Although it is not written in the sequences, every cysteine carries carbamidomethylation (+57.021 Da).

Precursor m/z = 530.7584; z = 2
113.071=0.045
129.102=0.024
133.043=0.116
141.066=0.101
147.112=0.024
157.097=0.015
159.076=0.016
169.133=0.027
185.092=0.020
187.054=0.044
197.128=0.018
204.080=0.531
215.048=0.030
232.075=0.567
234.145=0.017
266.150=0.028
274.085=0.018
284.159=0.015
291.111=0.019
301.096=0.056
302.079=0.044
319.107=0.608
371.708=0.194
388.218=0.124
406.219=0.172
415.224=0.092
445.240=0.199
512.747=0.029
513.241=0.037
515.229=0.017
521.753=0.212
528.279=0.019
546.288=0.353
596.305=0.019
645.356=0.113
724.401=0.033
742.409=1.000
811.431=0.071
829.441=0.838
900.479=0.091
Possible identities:
#1 CASPVTGPGSK [0.99]
Modified residues: only the fixed ones; Formula: C43H73N13O16S; Calculated monoisotopic mass: 1059.5019 Da; Precursor mass error: +0.3 ppm; Cleavages seen: 9 of 10; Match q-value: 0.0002
Fragment annotation:
m/z 129.102: y1-H2O
m/z 133.043: a1
m/z 141.066: internal AS-H2O
m/z 147.112: y1
m/z 157.097: internal SP-CO
m/z 159.076: internal AS
m/z 169.133: internal PV-CO
m/z 185.092: internal SP
m/z 197.128: internal PV
m/z 204.080: a2
m/z 232.075: b2
m/z 234.145: y2
m/z 266.150: internal SPV-H2O
m/z 284.159: internal SPV
m/z 291.111: a3
m/z 301.096: b3-H2O
m/z 319.107: b3
m/z 371.708: y8(2+)
m/z 388.218: y4
m/z 406.219: y9-H2O(2+)
m/z 415.224: y9(2+)
m/z 445.240: y5
m/z 515.229: b5
m/z 521.753: precursor-H2O(2+)
m/z 528.279: y6-H2O
m/z 546.288: y6
m/z 645.356: y7
m/z 724.401: y8-H2O
m/z 742.409: y8
m/z 811.431: y9-H2O
m/z 829.441: y9
m/z 900.479: y10

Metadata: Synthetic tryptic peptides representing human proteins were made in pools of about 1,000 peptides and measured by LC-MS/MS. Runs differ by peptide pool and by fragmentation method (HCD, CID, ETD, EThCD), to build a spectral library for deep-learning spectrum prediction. Experimental condition: run type: standard; material: synthetic tryptic peptide pool. Instrument: Orbitrap Fusion ETD, HCD. Origin: chemical peptide synthesis.